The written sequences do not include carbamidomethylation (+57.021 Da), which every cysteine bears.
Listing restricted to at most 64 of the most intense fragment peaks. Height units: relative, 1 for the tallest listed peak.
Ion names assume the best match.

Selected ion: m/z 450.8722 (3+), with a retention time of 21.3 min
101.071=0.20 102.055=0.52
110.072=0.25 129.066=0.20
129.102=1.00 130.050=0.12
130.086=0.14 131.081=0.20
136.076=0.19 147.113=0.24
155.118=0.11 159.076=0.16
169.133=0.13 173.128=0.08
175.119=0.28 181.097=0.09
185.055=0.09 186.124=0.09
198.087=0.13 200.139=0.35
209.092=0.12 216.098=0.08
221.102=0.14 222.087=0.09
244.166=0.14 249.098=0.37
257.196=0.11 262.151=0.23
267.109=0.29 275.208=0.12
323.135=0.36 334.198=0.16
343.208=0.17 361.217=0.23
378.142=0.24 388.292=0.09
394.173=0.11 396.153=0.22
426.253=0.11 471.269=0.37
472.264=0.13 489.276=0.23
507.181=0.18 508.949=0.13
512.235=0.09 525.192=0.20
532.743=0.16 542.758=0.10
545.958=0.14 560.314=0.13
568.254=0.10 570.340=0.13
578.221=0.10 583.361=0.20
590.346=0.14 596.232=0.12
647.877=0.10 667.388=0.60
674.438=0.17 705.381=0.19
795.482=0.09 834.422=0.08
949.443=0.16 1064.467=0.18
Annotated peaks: 147.11 (y1), 275.21 (y2), 388.29 (y3), 590.35 (y5), 705.38 (y6), 834.42 (y7), 949.44 (y8), 1064.47 (y9), 532.74 (y9^2), 568.25 (y10^2), 129.07 (b2), 216.10 (b3), 129.10 (y1-H2O), 130.09 (y1-NH3), 257.20 (y2-H2O), 198.09 (b3-H2O), 101.07 (a2), 102.06 (E immonium)
Call: AGSADDEDSDIKK (0.99)
Formula: C53H87N15O26
Calculated monoisotopic mass: 1349.5947 Da
Bond coverage: 10 of 12
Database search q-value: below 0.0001
Protein match: Ras-specific guanine nucleotide-releasing factor 1 (Rasgrf1, P27671)
Protein positions: 197-209
Organism: Mus musculus
Residues whose order the peaks leave open: A1-G2, S9-D10

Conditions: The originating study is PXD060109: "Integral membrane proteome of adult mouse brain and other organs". The sample was sourced from Mus musculus. The sample: genotype: wild type; material: forebrain; extract: integral membrane fraction (carbonate-extracted); time: adult. The proteins underwent trypsin digestion.